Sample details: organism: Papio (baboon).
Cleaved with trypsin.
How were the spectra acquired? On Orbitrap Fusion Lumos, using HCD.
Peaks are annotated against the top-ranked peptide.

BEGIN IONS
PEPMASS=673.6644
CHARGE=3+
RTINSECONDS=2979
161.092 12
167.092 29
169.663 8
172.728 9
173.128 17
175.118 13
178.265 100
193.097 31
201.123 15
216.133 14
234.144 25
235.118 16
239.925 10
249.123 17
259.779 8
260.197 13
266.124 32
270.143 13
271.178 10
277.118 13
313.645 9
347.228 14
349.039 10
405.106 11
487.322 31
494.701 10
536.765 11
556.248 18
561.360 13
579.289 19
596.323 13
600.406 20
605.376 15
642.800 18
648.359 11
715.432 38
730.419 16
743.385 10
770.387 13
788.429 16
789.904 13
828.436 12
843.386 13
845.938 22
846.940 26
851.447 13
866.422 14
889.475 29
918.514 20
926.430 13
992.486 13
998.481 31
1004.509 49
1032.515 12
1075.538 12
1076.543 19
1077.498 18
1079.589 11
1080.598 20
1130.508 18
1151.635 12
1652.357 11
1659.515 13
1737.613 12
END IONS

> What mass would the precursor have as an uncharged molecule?
2017.971 Da, calculated as (m/z − 1.00728) × 3.

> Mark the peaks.
y(2) +LK (260.197); y(5) +GAV (487.322); y(6) +L (600.406); y(7) +D (715.432); y(8) +C[+71.0371] (889.475); y(9) +D (1004.509); y(10) +A (1075.538); y(16)^2+ (866.422); b(8) (843.386); b(11) +TAD (1130.508); b(3)-H2O (270.143); b(9)-H2O (926.430); a(2) (161.092); DC[+71.0371]D internal (405.106); PHSYA internal (556.248)

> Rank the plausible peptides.
STVPHSYATADC[+71.0371]DLGAVLK, high, 90%